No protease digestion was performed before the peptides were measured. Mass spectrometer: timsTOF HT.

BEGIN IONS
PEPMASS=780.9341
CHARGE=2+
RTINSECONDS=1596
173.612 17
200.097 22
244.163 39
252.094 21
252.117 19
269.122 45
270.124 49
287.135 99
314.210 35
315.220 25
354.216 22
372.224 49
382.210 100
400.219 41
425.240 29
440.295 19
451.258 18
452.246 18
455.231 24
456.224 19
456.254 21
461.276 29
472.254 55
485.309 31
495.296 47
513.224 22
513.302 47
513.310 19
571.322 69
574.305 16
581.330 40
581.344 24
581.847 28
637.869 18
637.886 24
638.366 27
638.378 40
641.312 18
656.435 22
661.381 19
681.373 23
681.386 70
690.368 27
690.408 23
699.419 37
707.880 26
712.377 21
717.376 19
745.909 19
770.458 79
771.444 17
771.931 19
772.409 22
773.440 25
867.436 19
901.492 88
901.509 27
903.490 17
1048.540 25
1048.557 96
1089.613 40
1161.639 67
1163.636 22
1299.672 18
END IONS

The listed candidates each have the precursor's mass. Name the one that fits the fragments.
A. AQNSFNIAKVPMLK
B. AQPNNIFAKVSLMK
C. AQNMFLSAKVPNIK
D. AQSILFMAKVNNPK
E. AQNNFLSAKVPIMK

The answer is D.

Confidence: 99%
Peak identities:
* 244.163 = y2
* 269.122 = b3-H2O
* 287.135 = b3
* 314.210 = int(SIL)
* 372.224 = a4
* 382.210 = b4-H2O
* 400.219 = b4
* 451.258 = y8²⁺
* 455.231 = y4-NH3
* 456.254 = int(KVNN)
* 461.276 = int(SILF)
* 472.254 = y4
* 485.309 = a5
* 495.296 = b5-H2O
* 513.302 = b5
* 571.322 = y5
* 581.330 = y10²⁺
* 637.869 = y11²⁺
* 638.366 = y11²⁺ isotope
* 681.386 = y12²⁺
* 699.419 = y6
* 707.880 = b13²⁺
* 770.458 = y7
* 771.931 = p-H2O²⁺
* 772.409 = p-NH3²⁺
* 901.492 = y8
* 1048.557 = y9
* 1089.613 = b10
* 1161.639 = y10
* 1299.672 = b12-H2O